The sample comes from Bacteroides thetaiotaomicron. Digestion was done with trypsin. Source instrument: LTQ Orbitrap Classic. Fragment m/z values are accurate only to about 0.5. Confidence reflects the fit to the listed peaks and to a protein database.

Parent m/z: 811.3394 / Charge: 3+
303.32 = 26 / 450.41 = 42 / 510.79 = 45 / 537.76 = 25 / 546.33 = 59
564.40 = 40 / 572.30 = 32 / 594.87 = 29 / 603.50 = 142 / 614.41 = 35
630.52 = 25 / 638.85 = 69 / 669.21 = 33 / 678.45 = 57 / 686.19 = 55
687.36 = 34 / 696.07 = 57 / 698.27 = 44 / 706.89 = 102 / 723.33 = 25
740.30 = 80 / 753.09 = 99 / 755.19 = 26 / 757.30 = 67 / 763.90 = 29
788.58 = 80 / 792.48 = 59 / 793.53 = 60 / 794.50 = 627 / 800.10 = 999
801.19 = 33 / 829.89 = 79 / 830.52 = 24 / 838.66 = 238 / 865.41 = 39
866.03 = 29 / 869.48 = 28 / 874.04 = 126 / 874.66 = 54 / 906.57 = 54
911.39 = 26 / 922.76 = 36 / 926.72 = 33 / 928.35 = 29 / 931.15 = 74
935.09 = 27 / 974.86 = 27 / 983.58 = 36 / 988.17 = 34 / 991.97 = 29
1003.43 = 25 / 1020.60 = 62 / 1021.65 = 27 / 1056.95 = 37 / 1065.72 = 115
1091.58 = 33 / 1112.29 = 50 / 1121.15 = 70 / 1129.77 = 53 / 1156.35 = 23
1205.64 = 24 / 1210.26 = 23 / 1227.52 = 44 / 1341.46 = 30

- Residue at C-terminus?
  Arginine [R].

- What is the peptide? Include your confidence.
  DNNNNNAGNNNANANNNNNFQR
Confidence: 0.99

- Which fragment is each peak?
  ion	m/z
y2	303.32
y3	450.41
y4	564.40
y5	678.45
y6	792.48
y7	906.57
y8	1020.60
y8^2	510.79
y9	1091.58
y10	1205.64
y10^2	603.50
y11^2	638.85
y12^2	696.07
y13^2	753.09
y15^2	838.66
y16^2	874.04
y17^2	931.15
y18^2	988.17
b5	572.30
b7	757.30
b9	928.35
b12	1227.52
b12^2	614.41
b14^2	706.89
b15^2	763.90
b18^2	935.09
b19^2	991.97
b20^2	1065.72
b9-17	911.39
y8 iso1	1021.65

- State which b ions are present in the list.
  b5, b7, b9, b12, b14, b15, b18, b19 and b20.

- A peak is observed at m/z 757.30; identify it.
  The peak at m/z 757.30 is b7: the first 7 residues (DNNNNNA), charge 1+.

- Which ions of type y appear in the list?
  y2, y3, y4, y5, y6, y7, y8, y9, y10, y11, y12, y13, y15, y16, y17 and y18.

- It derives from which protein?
  Transcription termination factor Rho (rho, A0A6I0S6V2), residues 285 to 306.